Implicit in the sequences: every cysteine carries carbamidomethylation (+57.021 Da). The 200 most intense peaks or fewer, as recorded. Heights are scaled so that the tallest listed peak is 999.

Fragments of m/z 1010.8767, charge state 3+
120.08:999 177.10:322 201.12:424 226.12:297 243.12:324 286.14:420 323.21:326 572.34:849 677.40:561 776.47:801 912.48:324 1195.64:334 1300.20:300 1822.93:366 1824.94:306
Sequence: EVGFPPGVVNIVPGFGPTAGAAISSHPQISK (possible, 60%)
Precursor neutral mass: 3029.608 Da
Fragment matches:
  120.08 Imm-F
  201.12 a2+
  226.12 internal-PQ
  286.14 b3+
  572.34 y5+
  1195.64 y12+
  1822.93 y19+

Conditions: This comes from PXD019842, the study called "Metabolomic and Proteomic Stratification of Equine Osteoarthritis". Derived from Equus caballus. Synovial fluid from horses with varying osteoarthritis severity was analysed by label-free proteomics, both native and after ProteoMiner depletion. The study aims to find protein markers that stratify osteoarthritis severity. Conditions of this sample: material: synovial fluid; extract: ProteoMiner depleted. Enzyme: trypsin. Acquisition was done on Q Exactive.